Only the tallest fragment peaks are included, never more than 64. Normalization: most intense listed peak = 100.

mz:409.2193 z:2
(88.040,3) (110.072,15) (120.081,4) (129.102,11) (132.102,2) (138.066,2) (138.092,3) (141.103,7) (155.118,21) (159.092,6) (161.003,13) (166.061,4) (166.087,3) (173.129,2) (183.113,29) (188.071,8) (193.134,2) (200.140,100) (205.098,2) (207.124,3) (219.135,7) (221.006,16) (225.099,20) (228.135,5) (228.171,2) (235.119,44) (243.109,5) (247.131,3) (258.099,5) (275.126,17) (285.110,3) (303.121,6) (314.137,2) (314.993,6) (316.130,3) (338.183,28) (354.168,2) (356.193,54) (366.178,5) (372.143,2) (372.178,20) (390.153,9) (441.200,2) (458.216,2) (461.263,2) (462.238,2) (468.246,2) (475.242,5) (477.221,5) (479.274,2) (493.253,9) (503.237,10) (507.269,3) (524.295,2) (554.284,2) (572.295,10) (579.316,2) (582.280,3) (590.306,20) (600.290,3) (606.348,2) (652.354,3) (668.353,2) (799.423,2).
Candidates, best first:
#1 NLPHHSL (confidence 0.99)
Mods: none; Error: -0.2 ppm; Intensity explained: 61%; Bonds covered: 5 of 6; Protein: Nucleolar protein 56 (nol-56, Q21276); Neutral mass: 816.424 Da; Cleavage: one end was not made by the enzyme
Peak annotations: a_2 = 200.14 | y_3 = 356.19 | internal PH = 235.12 | y_3-H2O = 338.18 | internal PHH = 372.18 | y_5 = 590.31 | internal HS = 225.10 | internal HH = 275.13 | immonium H = 110.07 | y_5-H2O = 572.30 | y_4 = 493.25 | y_2 = 219.14 | y_4-H2O = 475.24 | b_2 = 228.14 | internal PH-CO = 207.12 | y_4^2 = 247.13 | b_5-NH3 = 582.28 | y_1 = 132.10

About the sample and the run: The sample was obtained from Caenorhabditis elegans. Recorded for this sample: strain: syp-4::ha(ie29); gfp::cosa-1(meIs8); genotype: HA-tagged SYP-4, GFP-tagged COSA-1; material: meiotic nuclei from germline; time: young adult (48 hours after L1); medium: peptone-enriched nematode growth medium with E. coli OP50; treatment: bait: anti-HA antibody (SYP-4::HA); extract: anti-HA immunoprecipitation, in-gel digestion. Protease used: chymotrypsin.